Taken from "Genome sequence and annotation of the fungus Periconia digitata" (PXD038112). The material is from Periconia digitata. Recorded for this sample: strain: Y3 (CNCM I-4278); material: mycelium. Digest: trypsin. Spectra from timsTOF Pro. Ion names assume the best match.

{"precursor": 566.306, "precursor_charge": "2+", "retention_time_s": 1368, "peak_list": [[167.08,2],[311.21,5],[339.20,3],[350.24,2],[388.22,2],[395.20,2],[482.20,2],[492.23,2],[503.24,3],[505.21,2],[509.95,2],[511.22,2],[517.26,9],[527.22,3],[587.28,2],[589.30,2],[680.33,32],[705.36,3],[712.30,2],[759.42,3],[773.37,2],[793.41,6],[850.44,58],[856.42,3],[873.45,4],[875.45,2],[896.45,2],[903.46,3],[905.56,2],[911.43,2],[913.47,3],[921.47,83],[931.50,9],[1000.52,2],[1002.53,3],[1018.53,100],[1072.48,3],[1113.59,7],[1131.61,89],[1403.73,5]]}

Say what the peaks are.
388.22: y4; 517.26: y5 +E; 680.33: y6 +Y; 793.41: y7 +L; 850.44: y8 +G; 921.47: y9 +A; 1018.53: y10 +P; 339.20: b4; 903.46: y9-H2O; 1000.52: y10-H2O; 311.21: a4; 1131.61: parent

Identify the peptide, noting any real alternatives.
LPAGLYEAAAR [99%]

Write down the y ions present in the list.
y4, y5, y6, y7, y8, y9 and y10.